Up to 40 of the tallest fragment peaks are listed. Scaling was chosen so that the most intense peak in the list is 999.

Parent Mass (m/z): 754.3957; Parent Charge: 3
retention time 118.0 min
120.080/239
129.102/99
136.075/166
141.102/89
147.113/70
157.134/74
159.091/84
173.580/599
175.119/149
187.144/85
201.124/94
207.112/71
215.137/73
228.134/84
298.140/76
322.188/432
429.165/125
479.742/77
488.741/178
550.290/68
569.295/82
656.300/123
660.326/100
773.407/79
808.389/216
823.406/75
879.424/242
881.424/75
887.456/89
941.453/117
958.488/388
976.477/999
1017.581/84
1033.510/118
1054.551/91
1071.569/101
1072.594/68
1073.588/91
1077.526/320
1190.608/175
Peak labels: y_1+ +R at 175.119, y_2+ +F at 322.188, y_6+ at 808.389, y_7+ +A at 879.424, y_8+ +P at 976.477, y_8++ at 488.741, y_9+ +T at 1077.526, y_10+ +I at 1190.608, b_6+ at 660.326, b_7+ +I at 773.407, b_8+ +N at 887.456, b_9+ +A at 958.488, b_10+ +L at 1071.569, y_8-H2O++ at 479.742, b_9-NH3+ at 941.453, b_10-NH3+ at 1054.551, a_2+ at 129.102, internal IN at 228.134, internal PAE at 298.140, imm(F) at 120.080
First choice: VGC[Methylthio]LQLINALITPAEELDFR - very high
Chemical formula: C100H165N25O30S2
Monoisotopic mass: 2260.1596 Da
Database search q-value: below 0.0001
Protein match: Protein diaphanous homolog 1 (Diaph1, O08808)
Protein positions: 303-322
Protein's organism: Mus musculus
Order not shown by the fragments: V1-L6, E15-D18

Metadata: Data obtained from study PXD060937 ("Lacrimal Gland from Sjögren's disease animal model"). The analysed material came from Mus musculus. Sample conditions: material: lacrimal gland; strain: BALB/c; health: healthy control; time: 38 weeks of age; extract: urea lysate, S-Trap tryptic digest. Digestion: trypsin. These are HCD spectra acquired on Orbitrap Fusion ETD.